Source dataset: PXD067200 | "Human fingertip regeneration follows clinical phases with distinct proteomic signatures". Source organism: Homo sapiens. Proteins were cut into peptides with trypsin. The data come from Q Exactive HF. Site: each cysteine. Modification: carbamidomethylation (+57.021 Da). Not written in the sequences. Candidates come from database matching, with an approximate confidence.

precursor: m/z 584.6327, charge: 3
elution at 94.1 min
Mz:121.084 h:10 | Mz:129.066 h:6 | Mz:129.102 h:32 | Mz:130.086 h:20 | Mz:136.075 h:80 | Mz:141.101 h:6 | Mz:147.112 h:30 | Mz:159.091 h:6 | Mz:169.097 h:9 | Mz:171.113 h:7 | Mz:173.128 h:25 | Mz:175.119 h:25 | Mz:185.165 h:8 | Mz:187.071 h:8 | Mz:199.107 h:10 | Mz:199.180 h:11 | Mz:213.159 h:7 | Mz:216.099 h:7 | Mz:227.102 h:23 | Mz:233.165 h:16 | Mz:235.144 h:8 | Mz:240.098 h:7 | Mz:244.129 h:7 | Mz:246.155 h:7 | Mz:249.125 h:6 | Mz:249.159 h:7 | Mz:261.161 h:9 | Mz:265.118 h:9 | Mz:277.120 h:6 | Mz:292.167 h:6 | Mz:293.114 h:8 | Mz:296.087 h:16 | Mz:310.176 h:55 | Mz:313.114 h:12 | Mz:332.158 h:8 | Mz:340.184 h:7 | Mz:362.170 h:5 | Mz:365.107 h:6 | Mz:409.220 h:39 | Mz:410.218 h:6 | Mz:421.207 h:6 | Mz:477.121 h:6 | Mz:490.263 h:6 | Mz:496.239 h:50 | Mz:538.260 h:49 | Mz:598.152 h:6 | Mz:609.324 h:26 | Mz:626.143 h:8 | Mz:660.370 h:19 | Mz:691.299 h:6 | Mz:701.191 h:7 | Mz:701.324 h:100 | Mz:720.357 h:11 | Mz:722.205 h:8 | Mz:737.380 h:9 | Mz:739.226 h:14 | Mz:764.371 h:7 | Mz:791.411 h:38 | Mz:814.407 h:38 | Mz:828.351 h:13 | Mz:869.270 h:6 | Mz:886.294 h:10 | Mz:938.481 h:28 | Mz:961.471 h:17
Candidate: KDVFLGMFLYEYAR [very high]
Modified residues: none; Theoretical neutral mass: 1750.8753 Da; Explained intensity: 50%; Backbone bonds with an ion: 10 of 13; Precursor neutral mass: 1750.876 Da; Cleavage: one end was not made by the enzyme
Ion assignments:
Mz:121.084 h:10 ann:? | Mz:129.066 h:6 ann:? | Mz:129.102 h:32 ann:? | Mz:130.086 h:20 ann:? | Mz:136.075 h:80 ann:immonium Y | Mz:141.101 h:6 ann:? | Mz:147.112 h:30 ann:? | Mz:159.091 h:6 ann:? | Mz:169.097 h:9 ann:? | Mz:171.113 h:7 ann:internal LG | Mz:173.128 h:25 ann:? | Mz:175.119 h:25 ann:y1 | Mz:185.165 h:8 ann:? | Mz:187.071 h:8 ann:? | Mz:199.107 h:10 ann:? | Mz:199.180 h:11 ann:? | Mz:213.159 h:7 ann:? | Mz:216.099 h:7 ann:? | Mz:227.102 h:23 ann:b2-17 | Mz:233.165 h:16 ann:internal FL-28 | Mz:235.144 h:8 ann:? | Mz:240.098 h:7 ann:? | Mz:244.129 h:7 ann:b2 | Mz:246.155 h:7 ann:y2 | Mz:249.125 h:6 ann:? | Mz:249.159 h:7 ann:? | Mz:261.161 h:9 ann:internal FL | Mz:265.118 h:9 ann:internal YE-28 | Mz:277.120 h:6 ann:? | Mz:292.167 h:6 ann:? | Mz:293.114 h:8 ann:internal YE | Mz:296.087 h:16 ann:? | Mz:310.176 h:55 ann:? | Mz:313.114 h:12 ann:? | Mz:332.158 h:8 ann:? | Mz:340.184 h:7 ann:? | Mz:362.170 h:5 ann:internal DVF | Mz:365.107 h:6 ann:? | Mz:409.220 h:39 ann:y3 | Mz:410.218 h:6 ann:? | Mz:421.207 h:6 ann:? | Mz:477.121 h:6 ann:? | Mz:490.263 h:6 ann:b4 | Mz:496.239 h:50 ann:? | Mz:538.260 h:49 ann:y4 | Mz:598.152 h:6 ann:? | Mz:609.324 h:26 ann:? | Mz:626.143 h:8 ann:? | Mz:660.370 h:19 ann:b6 | Mz:691.299 h:6 ann:? | Mz:701.191 h:7 ann:? | Mz:701.324 h:100 ann:y5 | Mz:720.357 h:11 ann:? | Mz:722.205 h:8 ann:? | Mz:737.380 h:9 ann:? | Mz:739.226 h:14 ann:? | Mz:764.371 h:7 ann:? | Mz:791.411 h:38 ann:b7 | Mz:814.407 h:38 ann:y6 | Mz:828.351 h:13 ann:? | Mz:869.270 h:6 ann:? | Mz:886.294 h:10 ann:? | Mz:938.481 h:28 ann:b8 | Mz:961.471 h:17 ann:y7